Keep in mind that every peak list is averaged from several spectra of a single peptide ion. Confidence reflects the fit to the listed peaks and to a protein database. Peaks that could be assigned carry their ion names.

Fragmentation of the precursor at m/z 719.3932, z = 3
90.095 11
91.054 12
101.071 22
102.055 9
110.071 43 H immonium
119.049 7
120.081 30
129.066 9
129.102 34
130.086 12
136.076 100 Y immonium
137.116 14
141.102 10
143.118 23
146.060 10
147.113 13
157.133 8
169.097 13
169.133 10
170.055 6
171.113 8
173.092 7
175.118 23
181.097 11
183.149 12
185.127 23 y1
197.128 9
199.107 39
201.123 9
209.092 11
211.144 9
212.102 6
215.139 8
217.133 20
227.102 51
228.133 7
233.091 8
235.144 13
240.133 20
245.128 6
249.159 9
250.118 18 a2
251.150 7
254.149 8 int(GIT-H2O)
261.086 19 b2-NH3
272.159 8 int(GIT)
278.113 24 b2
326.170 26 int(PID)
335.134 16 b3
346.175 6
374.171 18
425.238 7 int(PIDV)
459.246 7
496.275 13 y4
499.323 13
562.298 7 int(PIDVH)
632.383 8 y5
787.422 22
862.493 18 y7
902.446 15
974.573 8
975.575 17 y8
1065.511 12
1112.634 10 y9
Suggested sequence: NYGITAPIDVHLMVK[Label:13C(6)15N(2)]PVDR[Label:13C(6)15N(4)] (0.90)
Mods: a heavy SILAC label on K15 and a heavy SILAC label on R19; Explained intensity: 36%; Protein match: Ribulose-phosphate 3-epimerase (rpe, P0AG07); Species: Escherichia coli

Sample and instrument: The sample is from Escherichia coli. Spectra were acquired by HCD fragmentation.